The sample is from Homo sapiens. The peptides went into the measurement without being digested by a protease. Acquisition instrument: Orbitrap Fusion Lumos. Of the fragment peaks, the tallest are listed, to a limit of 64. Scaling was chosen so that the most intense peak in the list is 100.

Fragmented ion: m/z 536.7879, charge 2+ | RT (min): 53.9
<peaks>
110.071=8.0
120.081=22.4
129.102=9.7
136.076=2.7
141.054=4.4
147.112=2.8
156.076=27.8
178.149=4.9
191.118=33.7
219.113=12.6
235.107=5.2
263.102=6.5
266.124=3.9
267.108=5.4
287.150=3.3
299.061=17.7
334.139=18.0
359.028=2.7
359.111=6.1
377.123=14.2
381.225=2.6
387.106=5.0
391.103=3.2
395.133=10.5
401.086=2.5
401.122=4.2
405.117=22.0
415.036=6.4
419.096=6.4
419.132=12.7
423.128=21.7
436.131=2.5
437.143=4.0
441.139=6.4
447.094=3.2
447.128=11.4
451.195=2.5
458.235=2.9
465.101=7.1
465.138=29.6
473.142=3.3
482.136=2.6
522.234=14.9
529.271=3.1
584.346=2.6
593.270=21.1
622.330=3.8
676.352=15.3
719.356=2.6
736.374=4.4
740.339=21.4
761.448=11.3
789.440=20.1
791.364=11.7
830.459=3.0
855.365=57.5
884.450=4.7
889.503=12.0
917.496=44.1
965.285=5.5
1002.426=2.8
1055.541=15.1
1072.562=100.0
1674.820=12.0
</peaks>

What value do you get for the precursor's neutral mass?
First m/z − 1.00728, then × 2: 1071.561 Da.

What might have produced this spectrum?
FRFPGALQH
Est. probability: 95%

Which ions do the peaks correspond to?
1072.562 p+
917.496 b8+
156.076 y1+
120.081 immonium F
789.440 b7+
676.352 b6+
889.503 a8+
761.448 a7+
110.071 immonium H
267.108 y2-NH3+
266.124 y2-H2O+
622.330 y6+
287.150 b2-NH3+
Probable second peptide in the scan: AFDFAAREM(ox), 2+, precursor 537.24. Ions: b2+ 219.113, b3+ 334.139, y3+ 451.195, y4+ 522.234, y5+ 593.270, y6+ 740.339, y7+ 855.365, y8+ 1002.426